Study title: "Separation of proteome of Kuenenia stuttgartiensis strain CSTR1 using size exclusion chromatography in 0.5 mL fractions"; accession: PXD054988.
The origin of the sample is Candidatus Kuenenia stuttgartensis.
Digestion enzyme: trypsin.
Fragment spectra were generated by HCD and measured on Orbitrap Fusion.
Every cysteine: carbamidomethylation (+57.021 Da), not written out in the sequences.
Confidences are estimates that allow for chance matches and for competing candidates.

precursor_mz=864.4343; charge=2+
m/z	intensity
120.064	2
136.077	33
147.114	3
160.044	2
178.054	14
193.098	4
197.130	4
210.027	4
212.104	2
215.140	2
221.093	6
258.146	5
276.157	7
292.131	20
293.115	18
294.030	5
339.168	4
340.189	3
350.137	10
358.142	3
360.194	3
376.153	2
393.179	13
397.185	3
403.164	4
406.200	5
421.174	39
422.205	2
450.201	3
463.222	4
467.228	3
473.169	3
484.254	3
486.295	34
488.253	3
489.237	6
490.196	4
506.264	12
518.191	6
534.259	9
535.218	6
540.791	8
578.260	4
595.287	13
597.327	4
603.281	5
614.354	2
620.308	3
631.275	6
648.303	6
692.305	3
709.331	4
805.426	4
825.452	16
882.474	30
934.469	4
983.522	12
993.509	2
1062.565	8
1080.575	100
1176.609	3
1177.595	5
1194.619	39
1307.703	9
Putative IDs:
* AGYEINPTGPNQPIEK (99%)
Elemental formula: C76H118N20O26
Calculated mass: 1726.8526 Da
Mass error: +0.8 ppm
Intensity explained: 82%
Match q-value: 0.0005
From protein: CO-methylating acetyl-CoA synthase (acsB, Q1PYY9)
Residues: 537-552
Taxon: Kuenenia stuttgartiensis
Stretches of unproven order: A1-Y3, P10-N11, P13-I14
Ions assigned: 147.114 = y1 +K; 276.157 = y2 +E; 486.295 = y4 +PI; 614.354 = y5 +Q; 825.452 = y7 +PN; 882.474 = y8 +G; 983.522 = y9 +T; 1080.575 = y10 +P; 540.791 = y10^2+; 1194.619 = y11 +N; 1307.703 = y12 +I; 292.131 = b3 +AGY; 421.174 = b4 +E; 534.259 = b5 +I; 648.303 = b6 +N; 258.146 = y2-H2O; 597.327 = y5-NH3; 1062.565 = y10-H2O; 1176.609 = y11-H2O; 1177.595 = y11-NH3; 403.164 = b4-H2O; 631.275 = b6-NH3; 393.179 = a4; 506.264 = a5; 620.308 = a6; 193.098 = internal-GY-CO; 212.104 = internal-NP; 221.093 = internal-GY; 293.115 = internal-YE; 340.189 = internal-PIE; 350.137 = internal-GYE; 397.185 = internal-GPNQ; 406.200 = internal-YEI; 463.222 = internal-GYEI; 467.228 = internal-PTGPN; 595.287 = internal-PTGPNQ; 136.077 = imm(Y)